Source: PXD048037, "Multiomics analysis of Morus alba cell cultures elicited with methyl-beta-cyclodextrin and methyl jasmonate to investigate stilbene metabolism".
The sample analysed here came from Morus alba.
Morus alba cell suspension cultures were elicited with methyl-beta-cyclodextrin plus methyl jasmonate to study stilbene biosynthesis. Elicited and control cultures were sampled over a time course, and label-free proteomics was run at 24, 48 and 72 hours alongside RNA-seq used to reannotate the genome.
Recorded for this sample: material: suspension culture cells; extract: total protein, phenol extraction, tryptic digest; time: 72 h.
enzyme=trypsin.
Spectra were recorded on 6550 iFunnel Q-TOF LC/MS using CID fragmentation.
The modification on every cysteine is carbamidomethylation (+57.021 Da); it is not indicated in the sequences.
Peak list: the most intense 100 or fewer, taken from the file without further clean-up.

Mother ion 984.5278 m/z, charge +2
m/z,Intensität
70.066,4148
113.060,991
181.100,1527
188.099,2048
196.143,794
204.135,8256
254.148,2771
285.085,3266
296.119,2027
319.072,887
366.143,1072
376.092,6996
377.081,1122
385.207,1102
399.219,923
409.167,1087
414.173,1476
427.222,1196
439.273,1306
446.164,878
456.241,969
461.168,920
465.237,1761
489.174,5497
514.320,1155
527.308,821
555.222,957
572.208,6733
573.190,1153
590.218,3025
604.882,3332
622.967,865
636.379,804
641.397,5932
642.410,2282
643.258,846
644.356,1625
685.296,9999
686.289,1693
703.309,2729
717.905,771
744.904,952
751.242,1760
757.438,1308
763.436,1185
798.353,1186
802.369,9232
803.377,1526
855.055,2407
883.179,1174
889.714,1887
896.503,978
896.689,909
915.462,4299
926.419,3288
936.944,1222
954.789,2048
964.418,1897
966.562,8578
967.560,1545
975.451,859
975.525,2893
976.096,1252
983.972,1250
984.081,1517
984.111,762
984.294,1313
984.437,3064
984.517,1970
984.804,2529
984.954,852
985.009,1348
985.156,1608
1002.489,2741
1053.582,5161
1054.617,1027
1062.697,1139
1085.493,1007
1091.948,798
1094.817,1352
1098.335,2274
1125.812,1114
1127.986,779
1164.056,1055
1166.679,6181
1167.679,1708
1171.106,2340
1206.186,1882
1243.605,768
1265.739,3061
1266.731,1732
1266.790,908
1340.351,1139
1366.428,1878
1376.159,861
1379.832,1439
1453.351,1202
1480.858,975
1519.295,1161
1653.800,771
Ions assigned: 204.135 (y2) | 641.397 (y6) | 966.562 (y9) | 1053.582 (y10) | 527.308 (y10²⁺) | 1166.679 (y11) | 1265.739 (y12) | 319.072 (b2) | 376.092 (b3) | 489.174 (b4) | 590.218 (b5) | 703.309 (b6) | 802.369 (b7) | 915.462 (b8) | 1002.489 (b9) | 896.503 (y17-H2O²⁺) | 572.208 (b5-H2O) | 685.296 (b6-H2O) | 975.525 (precursor-H2O²⁺) | 427.222 (int LSPE) | 70.066 (Imm-P) | 803.377 (b7 isotope) | 967.560 (y9 isotope) | 1167.679 (y11 isotope)
Peptide call: (carb)-DCGLTIVLSPEVPNLIGK 90%
Mods: carbamylation on the N-terminus
Elemental formula: C86H146N22O28S
Monoisotopic mass: 1967.0398 Da
Explained intensity: 49%
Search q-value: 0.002
Neutral mass: 1967.041 Da
Stretches of unproven order: D1-C2, P10-V12, P13-I16, G17-K18